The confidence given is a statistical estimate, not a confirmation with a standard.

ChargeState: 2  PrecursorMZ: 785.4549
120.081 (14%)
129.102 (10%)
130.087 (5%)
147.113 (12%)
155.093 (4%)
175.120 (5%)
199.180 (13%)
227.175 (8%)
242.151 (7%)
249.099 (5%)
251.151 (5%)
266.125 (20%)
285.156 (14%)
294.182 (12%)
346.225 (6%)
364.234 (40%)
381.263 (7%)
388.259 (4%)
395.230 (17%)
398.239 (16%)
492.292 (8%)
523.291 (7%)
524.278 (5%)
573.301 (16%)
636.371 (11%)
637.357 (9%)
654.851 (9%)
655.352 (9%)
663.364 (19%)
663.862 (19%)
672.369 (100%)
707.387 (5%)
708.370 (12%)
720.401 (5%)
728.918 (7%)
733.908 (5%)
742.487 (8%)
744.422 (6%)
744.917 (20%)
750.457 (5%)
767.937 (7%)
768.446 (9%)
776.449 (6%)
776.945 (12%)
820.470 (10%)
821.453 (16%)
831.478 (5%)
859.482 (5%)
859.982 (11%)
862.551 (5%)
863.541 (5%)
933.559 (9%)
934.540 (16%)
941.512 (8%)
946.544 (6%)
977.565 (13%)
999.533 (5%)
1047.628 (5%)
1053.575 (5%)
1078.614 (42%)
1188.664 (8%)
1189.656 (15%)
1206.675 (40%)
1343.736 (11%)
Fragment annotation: 147.113 is y1 | 294.182 is y2 | 395.230 is y3 | 523.291 is y4 | 636.371 is y5 | 862.551 is y7 | 977.565 is y8 | 1078.614 is y9 | 1206.675 is y10 | 1343.736 is y11 | 672.369 is y11²⁺ | 728.918 is y12²⁺ | 227.175 is b2 | 364.234 is b3 | 492.292 is b4 | 708.370 is b6 | 821.453 is b7 | 934.540 is b8 | 1047.628 is b9 | 129.102 is y1-H2O | 130.087 is y1-NH3 | 1188.664 is y10-H2O | 1189.656 is y10-NH3 | 663.364 is y11-H2O²⁺ | 663.862 is y11-NH3²⁺ | 720.401 is y12-NH3²⁺ | 346.225 is b3-H2O | 199.180 is a2 | 776.449 is precursor-H2O²⁺ | 776.945 is precursor-NH3²⁺ | 242.151 is int LQ | 251.151 is int IH | 266.125 is int HQ | 120.081 is immonium F
Top candidate: LIHQTN(deam)LILQTFK
Certainty: high, 98%
Chemical formula: C73H120N18O20
Calculated mass: 1568.8926 Da
Share of listed intensity explained: 70%
Neutral mass: 1568.895 Da
Order not fixed by the main ion series: none

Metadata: The sample was sourced from Homo sapiens. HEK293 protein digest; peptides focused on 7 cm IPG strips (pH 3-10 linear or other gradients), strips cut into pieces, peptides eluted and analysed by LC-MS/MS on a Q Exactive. The digest was prepared with trypsin. Frag. method: HCD.